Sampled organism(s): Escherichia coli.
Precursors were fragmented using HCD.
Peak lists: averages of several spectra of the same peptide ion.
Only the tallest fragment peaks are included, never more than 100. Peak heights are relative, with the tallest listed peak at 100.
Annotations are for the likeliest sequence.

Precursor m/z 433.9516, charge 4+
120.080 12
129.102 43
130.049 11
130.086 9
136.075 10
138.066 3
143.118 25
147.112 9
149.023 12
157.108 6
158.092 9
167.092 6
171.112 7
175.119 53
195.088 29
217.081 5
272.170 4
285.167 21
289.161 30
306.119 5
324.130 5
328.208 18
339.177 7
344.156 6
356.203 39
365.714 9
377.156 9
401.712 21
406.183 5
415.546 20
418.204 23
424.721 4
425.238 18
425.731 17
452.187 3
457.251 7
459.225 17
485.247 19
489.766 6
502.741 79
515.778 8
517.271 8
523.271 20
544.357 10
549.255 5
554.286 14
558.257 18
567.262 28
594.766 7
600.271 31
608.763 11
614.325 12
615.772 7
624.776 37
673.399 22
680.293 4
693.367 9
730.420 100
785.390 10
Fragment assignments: 157.108 -> y1-18; 158.092 -> y1-17; 175.119 -> y1; 217.081 -> int ES; 285.167 -> b2; 289.161 -> y3; 328.208 -> a3; 339.177 -> b3-17; 356.203 -> b3; 401.712 -> y7^2+; 418.204 -> y4; 457.251 -> a4; 459.225 -> y8^2+; 485.247 -> b4; 502.741 -> y9^2+; 517.271 -> y5; 558.257 -> y10-18^2+; 567.262 -> y10^2+; 600.271 -> b5; 608.763 -> b10^2+; 615.772 -> y11-18^2+; 624.776 -> y11^2+; 680.293 -> y12-18^2+; 785.390 -> y7-17
Peptide call: RQAEDESDREVEGGR (99%)
Modifications: none | Monoisotopic mass: 1731.7772 Da | Bond coverage: 11 of 14 | Protein match: Translation initiation factor IF-2 (infB, P0A705) | Species: Escherichia coli | Residues the ladder does not order: R1-Q2, R9-E10